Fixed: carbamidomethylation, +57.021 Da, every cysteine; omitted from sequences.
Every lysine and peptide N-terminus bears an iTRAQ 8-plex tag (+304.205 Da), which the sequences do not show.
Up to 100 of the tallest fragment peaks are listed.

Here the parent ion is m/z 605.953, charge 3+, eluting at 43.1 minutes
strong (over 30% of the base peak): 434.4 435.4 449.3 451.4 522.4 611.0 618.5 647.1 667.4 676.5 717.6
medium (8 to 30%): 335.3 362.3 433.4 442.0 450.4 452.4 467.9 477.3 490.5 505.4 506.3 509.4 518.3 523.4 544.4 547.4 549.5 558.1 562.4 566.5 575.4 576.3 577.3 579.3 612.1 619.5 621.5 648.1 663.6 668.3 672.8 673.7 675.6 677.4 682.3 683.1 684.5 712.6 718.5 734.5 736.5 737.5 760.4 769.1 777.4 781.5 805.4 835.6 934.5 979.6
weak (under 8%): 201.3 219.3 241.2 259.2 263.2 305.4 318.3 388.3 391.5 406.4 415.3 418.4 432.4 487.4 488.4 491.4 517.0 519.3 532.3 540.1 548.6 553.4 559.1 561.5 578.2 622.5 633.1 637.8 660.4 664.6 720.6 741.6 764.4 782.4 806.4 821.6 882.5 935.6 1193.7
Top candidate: ELEEETNAFNCR
Match confidence: 0.99
Monoisotopic mass: 1814.8412 Da | Explained intensity: 40% | Protein match: Septin-8 (Septin8, B0BNF1) | Position in protein: 390-401 | Precursor neutral mass: 1814.837 Da | Order not fixed by the main ion series: none
Assignments: y2 = 335.3, y3 = 449.3, y5 = 667.4, y6 = 781.5, y6(2+) = 391.5, y7 = 882.5, y7(2+) = 442.0, b1 = 434.4, b2 = 547.4, b3 = 676.5, b4 = 805.4, b5 = 934.5, b6(2+) = 518.3, b7(2+) = 575.4, b8(2+) = 611.0, b9(2+) = 684.5, b10(2+) = 741.6, b11(2+) = 821.6, y4-NH3 = 579.3, y6-NH3 = 764.4, b6-H2O(2+) = 509.4, b7-H2O(2+) = 566.5, b9-H2O(2+) = 675.6, a1 = 406.4, y3 iso1 = 450.4, b2 iso1 = 548.6, y5 iso1 = 668.3, b3 iso1 = 677.4, y6 iso1 = 782.4, b4 iso1 = 806.4, b5 iso1 = 935.6

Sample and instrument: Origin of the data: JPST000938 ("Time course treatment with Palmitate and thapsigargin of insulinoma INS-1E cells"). Sample species: Rattus rattus. The protease used was trypsin. Spectra were acquired by CID fragmentation; the instrument was LTQ Orbitrap Velos. Fragment masses are of low resolution, good to about 0.5 m/z.